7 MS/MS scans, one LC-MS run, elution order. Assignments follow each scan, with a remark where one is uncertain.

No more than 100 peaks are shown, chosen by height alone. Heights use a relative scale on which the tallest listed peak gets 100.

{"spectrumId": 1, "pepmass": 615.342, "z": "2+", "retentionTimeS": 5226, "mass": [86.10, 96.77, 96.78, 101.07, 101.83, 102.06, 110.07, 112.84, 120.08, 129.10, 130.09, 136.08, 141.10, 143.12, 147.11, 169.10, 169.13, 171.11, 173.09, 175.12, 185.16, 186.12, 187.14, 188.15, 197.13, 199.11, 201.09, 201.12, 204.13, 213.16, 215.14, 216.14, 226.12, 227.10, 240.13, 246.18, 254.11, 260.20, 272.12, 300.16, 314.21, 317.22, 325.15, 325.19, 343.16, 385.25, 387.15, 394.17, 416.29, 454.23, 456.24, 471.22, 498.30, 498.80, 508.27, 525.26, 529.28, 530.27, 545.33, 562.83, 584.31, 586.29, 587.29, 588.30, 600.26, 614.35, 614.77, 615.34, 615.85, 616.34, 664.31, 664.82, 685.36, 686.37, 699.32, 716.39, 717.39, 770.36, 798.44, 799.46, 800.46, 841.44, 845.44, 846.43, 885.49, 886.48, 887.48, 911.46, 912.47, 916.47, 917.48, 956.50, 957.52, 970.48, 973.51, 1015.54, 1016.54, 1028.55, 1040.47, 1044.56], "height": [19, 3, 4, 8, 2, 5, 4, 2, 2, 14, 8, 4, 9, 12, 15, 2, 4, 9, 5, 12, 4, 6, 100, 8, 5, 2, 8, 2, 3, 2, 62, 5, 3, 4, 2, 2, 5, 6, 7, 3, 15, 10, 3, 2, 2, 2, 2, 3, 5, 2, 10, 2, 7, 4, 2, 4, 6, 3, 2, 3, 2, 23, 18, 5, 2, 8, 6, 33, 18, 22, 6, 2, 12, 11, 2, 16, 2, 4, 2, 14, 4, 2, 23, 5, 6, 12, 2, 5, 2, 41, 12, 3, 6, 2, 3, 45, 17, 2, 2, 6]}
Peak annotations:
ion	m/z
immonium L/I	86.10
immonium E	102.06
y1-H2O	129.10
y1-NH3	130.09
int(VA-CO)	143.12
y1	147.11
int(VA)	171.11
int(AE-CO)	173.09
int(IV-CO)	185.16
a2	187.14
a2 isotope	188.15
b2-H2O	197.13
int(AE)	201.09
int(IV)	213.16
b2	215.14
b2 isotope	216.14
y2	246.18
int(VAE)	300.16
b3	314.21
y3	317.22
int(NEV-H2O)	325.15
int(NEV)	343.16
b4	385.25
y4	416.29
y5	545.33
prec(2+)	615.34
prec(2+) isotope	615.85
prec(2+) 2nd isotope	616.34
y7	716.39
y7 isotope	717.39
y8	845.44
y8 isotope	846.43
y9	916.47
y9 isotope	917.48
y10	1015.54
y10 isotope	1016.54
Leading candidate: TIVAEGNEVAVK
Estimated probability: 99%
Could also be: none in contention

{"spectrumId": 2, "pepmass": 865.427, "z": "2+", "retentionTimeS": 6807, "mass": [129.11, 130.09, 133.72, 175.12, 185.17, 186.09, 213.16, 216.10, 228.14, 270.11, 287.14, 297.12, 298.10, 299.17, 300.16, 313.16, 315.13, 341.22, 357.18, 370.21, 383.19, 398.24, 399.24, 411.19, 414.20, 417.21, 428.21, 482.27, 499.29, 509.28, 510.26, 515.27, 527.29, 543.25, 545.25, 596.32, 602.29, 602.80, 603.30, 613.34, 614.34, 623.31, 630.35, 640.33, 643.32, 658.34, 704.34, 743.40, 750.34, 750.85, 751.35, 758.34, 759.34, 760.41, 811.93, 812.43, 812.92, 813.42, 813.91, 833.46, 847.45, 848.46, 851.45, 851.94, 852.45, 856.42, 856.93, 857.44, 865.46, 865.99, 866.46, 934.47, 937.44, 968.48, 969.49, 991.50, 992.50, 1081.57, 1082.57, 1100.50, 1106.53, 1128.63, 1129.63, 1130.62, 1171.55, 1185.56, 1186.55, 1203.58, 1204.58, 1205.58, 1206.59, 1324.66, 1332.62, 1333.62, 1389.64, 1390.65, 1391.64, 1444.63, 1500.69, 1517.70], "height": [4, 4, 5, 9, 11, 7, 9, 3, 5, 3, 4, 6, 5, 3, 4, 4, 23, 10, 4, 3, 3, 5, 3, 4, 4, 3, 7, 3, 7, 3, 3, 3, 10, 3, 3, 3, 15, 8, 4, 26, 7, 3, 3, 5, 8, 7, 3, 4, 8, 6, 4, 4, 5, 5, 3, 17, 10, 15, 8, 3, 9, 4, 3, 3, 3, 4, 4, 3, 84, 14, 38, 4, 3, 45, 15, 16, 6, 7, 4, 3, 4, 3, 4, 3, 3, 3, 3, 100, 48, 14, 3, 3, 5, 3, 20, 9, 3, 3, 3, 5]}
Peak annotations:
ion	m/z
int(PDG)	270.11
int(QGE-H2O)	297.12
int(QGE)	315.13
b3	341.22
b4	398.24
int(VQGE)	414.20
a5	499.29
b5-H2O	509.28
b5-NH3	510.26
b5	527.29
y11-NH3(2+)	545.25
y6-NH3	596.32
y12(2+)	602.29
y12(2+) isotope	602.80
y12(2+) 2nd isotope	603.30
y6	613.34
y6 isotope	614.34
y15-H2O(2+)	750.34
y15-H2O(2+) isotope	750.85
y15-H2O(2+) 2nd isotope	751.35
y15(2+)	759.34
y7	760.41
y8	847.45
y8 isotope	848.46
prec-H2O(2+)	856.42
prec-H2O(2+) isotope	856.93
prec-H2O(2+) 2nd isotope	857.44
y9	934.47
y10	991.50
y10 isotope	992.50
b11-NH3	1100.50
y11	1106.53
y12-H2O	1185.56
y12-NH3	1186.55
y12	1203.58
y12 isotope	1204.58
y12 2nd isotope	1205.58
y12 3rd isotope	1206.59
y13	1332.62
y13 isotope	1333.62
y14	1389.64
y14 isotope	1390.65
y14 2nd isotope	1391.64
y15-NH3	1500.69
y15	1517.70
Leading candidate: LVQGEPDGSSFPNGGIR
Estimated probability: 98%
Could also be: none in contention

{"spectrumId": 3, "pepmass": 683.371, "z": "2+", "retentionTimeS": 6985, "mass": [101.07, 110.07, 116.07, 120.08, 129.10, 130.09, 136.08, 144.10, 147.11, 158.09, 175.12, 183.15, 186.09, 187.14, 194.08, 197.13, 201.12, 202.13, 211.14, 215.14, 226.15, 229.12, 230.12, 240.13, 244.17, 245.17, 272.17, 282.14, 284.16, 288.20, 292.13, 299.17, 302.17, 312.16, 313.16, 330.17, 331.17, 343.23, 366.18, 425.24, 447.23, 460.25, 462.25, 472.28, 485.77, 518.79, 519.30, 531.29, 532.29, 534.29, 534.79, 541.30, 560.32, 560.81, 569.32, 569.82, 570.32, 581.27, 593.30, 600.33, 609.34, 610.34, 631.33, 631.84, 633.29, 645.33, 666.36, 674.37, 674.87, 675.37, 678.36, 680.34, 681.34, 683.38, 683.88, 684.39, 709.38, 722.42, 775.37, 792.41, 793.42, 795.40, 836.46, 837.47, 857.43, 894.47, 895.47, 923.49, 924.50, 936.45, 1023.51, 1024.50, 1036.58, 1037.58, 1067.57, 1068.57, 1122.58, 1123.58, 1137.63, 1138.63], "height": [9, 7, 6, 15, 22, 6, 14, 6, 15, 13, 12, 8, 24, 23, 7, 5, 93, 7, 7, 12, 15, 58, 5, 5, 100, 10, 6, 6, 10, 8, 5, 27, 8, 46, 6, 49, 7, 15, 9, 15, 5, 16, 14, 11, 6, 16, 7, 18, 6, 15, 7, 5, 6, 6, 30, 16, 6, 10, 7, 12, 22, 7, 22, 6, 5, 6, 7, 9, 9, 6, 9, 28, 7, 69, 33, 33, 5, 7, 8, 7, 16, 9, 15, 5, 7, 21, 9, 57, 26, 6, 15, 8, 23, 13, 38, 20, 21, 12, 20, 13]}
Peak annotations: -
Leading candidate: unidentified

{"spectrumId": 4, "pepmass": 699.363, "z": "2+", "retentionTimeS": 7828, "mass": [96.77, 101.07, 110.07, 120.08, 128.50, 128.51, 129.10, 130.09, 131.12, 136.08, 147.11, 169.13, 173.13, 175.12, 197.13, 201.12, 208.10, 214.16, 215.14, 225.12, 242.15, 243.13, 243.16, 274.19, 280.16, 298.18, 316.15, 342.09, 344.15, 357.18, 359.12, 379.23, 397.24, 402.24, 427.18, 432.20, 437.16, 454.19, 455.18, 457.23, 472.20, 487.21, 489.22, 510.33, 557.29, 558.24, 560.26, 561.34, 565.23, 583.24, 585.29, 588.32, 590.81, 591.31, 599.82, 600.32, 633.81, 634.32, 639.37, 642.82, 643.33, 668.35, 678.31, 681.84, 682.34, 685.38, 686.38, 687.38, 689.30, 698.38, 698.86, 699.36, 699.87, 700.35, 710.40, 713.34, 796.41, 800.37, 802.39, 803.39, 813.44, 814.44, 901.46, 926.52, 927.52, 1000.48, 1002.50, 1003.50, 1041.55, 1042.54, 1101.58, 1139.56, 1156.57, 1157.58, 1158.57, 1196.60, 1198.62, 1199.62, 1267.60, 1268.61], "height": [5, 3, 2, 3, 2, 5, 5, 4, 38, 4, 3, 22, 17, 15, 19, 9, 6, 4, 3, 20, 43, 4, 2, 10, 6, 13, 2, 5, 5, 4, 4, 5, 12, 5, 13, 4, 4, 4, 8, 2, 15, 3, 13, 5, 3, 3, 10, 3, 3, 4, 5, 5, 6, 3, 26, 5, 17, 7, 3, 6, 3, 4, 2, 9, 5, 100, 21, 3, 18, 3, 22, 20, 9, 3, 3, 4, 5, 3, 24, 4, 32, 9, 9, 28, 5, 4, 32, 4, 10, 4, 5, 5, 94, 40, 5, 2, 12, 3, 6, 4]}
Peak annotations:
ion	m/z
immonium Q	101.07
y1	175.12
a2	214.16
b2-NH3	225.12
b2	242.15
b2 isotope	243.16
y2	274.19
int(N[Deamidated]DI)	344.15
b3	357.18
int(QN[Deamidated]D)	359.12
y3	402.24
b4-H2O	454.19
b4-NH3	455.18
b4	472.20
a5	557.29
b5	585.29
y4	588.32
y10-H2O(2+)	633.81
y10-H2O(2+) isotope	634.32
y10(2+)	642.82
y10(2+) isotope	643.33
y5-NH3	668.35
y5	685.38
y5 isotope	686.38
y5 2nd isotope	687.38
prec(2+)	699.36
prec(2+) isotope	699.87
b6	713.34
y6-NH3	796.41
y6	813.44
y6 isotope	814.44
y7	926.52
y7 isotope	927.52
y8	1041.55
y8 isotope	1042.54
y9	1156.57
y9 isotope	1157.58
y9 2nd isotope	1158.57
y10-NH3	1267.60
y10-NH3 isotope	1268.61
Leading candidate: LQN[Deamidated]DIQPWQVR
Estimated probability: 65%
Could also be: IQN[Deamidated]DIQPWQVR, probability 35%
These differ only by I and L, which have the same mass.

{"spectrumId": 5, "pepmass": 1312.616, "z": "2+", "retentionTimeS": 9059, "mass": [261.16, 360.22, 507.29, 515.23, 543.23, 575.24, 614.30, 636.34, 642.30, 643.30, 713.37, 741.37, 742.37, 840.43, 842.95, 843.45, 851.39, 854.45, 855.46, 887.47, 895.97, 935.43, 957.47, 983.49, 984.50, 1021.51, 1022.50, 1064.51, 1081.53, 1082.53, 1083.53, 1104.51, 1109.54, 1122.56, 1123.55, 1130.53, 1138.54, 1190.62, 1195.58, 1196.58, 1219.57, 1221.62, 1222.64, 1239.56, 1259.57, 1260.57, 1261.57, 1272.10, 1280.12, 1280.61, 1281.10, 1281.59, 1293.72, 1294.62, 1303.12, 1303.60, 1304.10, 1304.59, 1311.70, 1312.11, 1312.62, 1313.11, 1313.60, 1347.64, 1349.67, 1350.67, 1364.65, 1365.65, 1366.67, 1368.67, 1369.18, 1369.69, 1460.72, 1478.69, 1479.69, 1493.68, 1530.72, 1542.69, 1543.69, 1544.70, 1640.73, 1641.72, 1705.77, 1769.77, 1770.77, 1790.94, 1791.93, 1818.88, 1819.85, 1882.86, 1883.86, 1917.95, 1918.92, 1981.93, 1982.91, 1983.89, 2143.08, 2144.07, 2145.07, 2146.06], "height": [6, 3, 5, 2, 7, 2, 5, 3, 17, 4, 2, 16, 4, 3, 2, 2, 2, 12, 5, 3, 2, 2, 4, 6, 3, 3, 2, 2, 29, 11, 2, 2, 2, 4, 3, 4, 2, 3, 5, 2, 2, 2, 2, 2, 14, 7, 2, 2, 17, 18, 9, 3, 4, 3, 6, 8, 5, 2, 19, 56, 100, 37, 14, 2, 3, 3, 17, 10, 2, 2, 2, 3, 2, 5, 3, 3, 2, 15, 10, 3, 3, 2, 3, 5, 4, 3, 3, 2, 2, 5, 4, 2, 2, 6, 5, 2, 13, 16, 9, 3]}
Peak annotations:
ion	m/z
y2	261.16
y3	360.22
y4	507.29
a5	515.23
b5	543.23
int(PGSGFE)	575.24
a6	614.30
y5	636.34
b6	642.30
b6 isotope	643.30
a7	713.37
b7	741.37
b7 isotope	742.37
y7	840.43
b8	854.45
b8 isotope	855.46
b9	983.49
b9 isotope	984.50
y10-NH3	1064.51
y10	1081.53
y10 isotope	1082.53
y10 2nd isotope	1083.53
y20(2+)	1109.54
b10	1130.53
b11-CH4SO	1195.58
b11-CH4SO isotope	1196.58
y22(2+)	1219.57
b11	1259.57
b11 isotope	1260.57
b11 2nd isotope	1261.57
prec-CH4SO(2+)	1280.12
prec-CH4SO(2+) isotope	1280.61
prec-CH4SO(2+) 2nd isotope	1281.10
prec-CH4SO(2+) 3rd isotope	1281.59
prec-H2O(2+)	1303.12
prec-NH3(2+)	1303.60
prec-NH3(2+) isotope	1304.10
prec-NH3(2+) 2nd isotope	1304.59
prec(2+)	1312.11
prec(2+) isotope	1312.62
prec(2+) 2nd isotope	1313.11
prec(2+) 3rd isotope	1313.60
y13-NH3	1347.64
y13	1364.65
y13 isotope	1365.65
y13 2nd isotope	1366.67
b14-CH4SO	1478.69
b14-CH4SO isotope	1479.69
y14	1493.68
b14	1542.69
b14 isotope	1543.69
b14 2nd isotope	1544.70
y15	1640.73
y15 isotope	1641.72
y16-CH4SO	1705.77
y16	1769.77
y16 isotope	1770.77
y17	1882.86
y17 isotope	1883.86
y18-CH4SO	1917.95
y18	1981.93
y18 isotope	1982.91
y18 2nd isotope	1983.89
Leading candidate: GQYGHVVIEM[Oxidation]EPGEPGSGFEFVNK selected as M+1
Estimated probability: 99%
Could also be: none in contention

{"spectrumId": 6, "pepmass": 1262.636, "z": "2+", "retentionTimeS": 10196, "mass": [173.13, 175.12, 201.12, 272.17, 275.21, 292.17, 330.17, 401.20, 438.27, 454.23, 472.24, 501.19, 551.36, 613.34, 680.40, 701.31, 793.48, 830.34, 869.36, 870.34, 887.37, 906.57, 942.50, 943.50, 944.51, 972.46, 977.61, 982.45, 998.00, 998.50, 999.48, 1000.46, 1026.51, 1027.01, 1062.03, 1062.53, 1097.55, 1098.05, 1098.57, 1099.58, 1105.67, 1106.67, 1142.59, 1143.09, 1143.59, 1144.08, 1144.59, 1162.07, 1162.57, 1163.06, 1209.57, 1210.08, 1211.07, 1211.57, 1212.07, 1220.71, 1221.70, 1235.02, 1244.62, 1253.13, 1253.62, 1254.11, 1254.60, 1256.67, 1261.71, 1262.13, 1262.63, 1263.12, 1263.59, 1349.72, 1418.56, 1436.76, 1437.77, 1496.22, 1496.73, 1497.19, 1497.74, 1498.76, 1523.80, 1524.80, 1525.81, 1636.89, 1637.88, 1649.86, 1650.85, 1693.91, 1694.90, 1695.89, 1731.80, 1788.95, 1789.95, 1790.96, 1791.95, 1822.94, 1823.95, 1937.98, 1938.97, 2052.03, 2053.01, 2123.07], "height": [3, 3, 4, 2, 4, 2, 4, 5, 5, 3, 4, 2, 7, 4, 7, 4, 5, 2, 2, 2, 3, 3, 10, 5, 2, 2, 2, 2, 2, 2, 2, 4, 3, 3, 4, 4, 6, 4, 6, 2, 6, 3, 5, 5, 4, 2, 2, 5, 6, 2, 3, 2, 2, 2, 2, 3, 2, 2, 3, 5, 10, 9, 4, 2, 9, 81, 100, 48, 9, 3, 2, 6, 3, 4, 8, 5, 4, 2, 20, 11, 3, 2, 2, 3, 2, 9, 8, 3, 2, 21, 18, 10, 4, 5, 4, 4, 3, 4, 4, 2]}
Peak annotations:
ion	m/z
a2	173.13
b2	201.12
y2	275.21
int(YK)	292.17
b3	330.17
b4	401.20
y3	438.27
b5-H2O	454.23
b5	472.24
y4	551.36
y5	680.40
b7	701.31
y6	793.48
b8	830.34
b9-H2O	869.36
b9-NH3	870.34
b9	887.37
y7	906.57
a10	972.46
y8	977.61
b10-H2O	982.45
b10	1000.46
y18(2+)	1026.51
y18(2+) isotope	1027.01
y19(2+)	1062.03
y19(2+) isotope	1062.53
y20(2+)	1097.55
y20(2+) isotope	1098.05
y9	1105.67
y9 isotope	1106.67
y21(2+)	1162.07
y21(2+) isotope	1162.57
y21(2+) 2nd isotope	1163.06
y10	1220.71
y10 isotope	1221.70
prec-H2O(2+)	1253.13
prec-NH3(2+)	1253.62
prec-NH3(2+) isotope	1254.11
prec-NH3(2+) 2nd isotope	1254.60
prec(2+)	1262.13
prec(2+) isotope	1262.63
prec(2+) 2nd isotope	1263.12
y11	1349.72
y12	1436.76
y12 isotope	1437.77
y13	1523.80
y13 isotope	1524.80
y13 2nd isotope	1525.81
y14	1636.89
y14 isotope	1637.88
y15	1693.91
y15 isotope	1694.90
y15 2nd isotope	1695.89
y16	1822.94
y16 isotope	1823.95
y17	1937.98
y17 isotope	1938.97
y18	2052.03
y18 isotope	2053.01
y19	2123.07
Leading candidate: SIEAANDEGISSEDQALLELYKK selected as M+1
Estimated probability: 90%
Could also be: none in contention

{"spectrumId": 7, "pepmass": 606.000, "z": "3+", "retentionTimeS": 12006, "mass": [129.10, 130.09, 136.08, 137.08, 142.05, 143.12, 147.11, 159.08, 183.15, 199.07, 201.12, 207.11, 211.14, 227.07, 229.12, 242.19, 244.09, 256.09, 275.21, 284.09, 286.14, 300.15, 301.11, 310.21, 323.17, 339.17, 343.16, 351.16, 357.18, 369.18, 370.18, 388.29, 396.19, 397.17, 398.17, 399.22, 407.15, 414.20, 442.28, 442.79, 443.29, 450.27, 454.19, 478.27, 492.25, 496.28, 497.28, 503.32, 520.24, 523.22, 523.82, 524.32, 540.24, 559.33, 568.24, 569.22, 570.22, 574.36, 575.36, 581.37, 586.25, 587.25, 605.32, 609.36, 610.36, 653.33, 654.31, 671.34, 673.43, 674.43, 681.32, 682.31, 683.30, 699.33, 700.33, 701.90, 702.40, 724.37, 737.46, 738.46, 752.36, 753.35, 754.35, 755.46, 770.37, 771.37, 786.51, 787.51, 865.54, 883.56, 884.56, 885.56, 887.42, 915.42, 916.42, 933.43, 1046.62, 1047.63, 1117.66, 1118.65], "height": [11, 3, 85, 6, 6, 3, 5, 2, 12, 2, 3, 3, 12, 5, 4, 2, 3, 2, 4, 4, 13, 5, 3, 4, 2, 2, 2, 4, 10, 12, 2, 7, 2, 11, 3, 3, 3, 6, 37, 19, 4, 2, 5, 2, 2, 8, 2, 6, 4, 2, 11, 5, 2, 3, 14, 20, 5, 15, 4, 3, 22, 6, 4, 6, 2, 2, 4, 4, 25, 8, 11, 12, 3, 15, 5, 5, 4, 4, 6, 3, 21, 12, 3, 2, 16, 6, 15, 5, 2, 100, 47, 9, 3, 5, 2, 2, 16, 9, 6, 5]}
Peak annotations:
ion	m/z
y1-H2O	129.10
y1-NH3	130.09
immonium Y	136.08
immonium Y isotope	137.08
y1	147.11
a1	159.08
int(PL-CO)	183.15
int(DL-CO)	201.12
int(PL)	211.14
int(DL)	229.12
int(LK)	242.19
b2	244.09
y2	275.21
int(LGD)	286.14
int(DLA)	300.15
b3	301.11
int(PLV)	310.21
int(GLGD)	343.16
int(GDLA)	357.18
y3	388.29
b4-H2O	396.19
int(LGDL)	399.22
b4	414.20
y8(2+)	442.28
y8(2+) isotope	442.79
y8(2+) 2nd isotope	443.29
int(PLVAD)	496.28
int(PLVAD) isotope	497.28
y4	503.32
y9(2+)	523.82
y9(2+) isotope	524.32
y10(2+)	559.33
b6-H2O	568.24
y5	574.36
y5 isotope	575.36
b6	586.25
b6 isotope	587.25
int(PLVADL)	609.36
int(PLVADL) isotope	610.36
a7	671.34
y6	673.43
y6 isotope	674.43
b7-H2O	681.32
b7	699.33
b7 isotope	700.33
y13(2+)	701.90
y13(2+) isotope	702.40
b8-H2O	752.36
b8-H2O isotope	753.35
b8-H2O 2nd isotope	754.35
b8	770.37
b8 isotope	771.37
y7	786.51
y7 isotope	787.51
y8-H2O	865.54
y8	883.56
y8 isotope	884.56
y8 2nd isotope	885.56
b9-H2O	915.42
b9-H2O isotope	916.42
b9	933.43
y9	1046.62
y9 isotope	1047.63
y10	1117.66
y10 isotope	1118.65
Leading candidate: [Carbamidomethyl]-EGGLGDLAYPLVADLKK
Estimated probability: 65%
Could also be: E[Carbamidomethyl]GGLGDLAYPLVADLKK, probability 5%; anything else, probability 30%
The site of the modification is ambiguous.

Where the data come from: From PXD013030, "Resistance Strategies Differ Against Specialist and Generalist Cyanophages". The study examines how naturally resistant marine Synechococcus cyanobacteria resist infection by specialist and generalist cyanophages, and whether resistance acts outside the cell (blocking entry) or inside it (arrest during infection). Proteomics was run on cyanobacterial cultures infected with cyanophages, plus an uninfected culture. Sample conditions: organism: Synechococcus; treatment: cyanophage infection. For digestion, trypsin was used. Spectra from Q Exactive, fragmentation method HCD.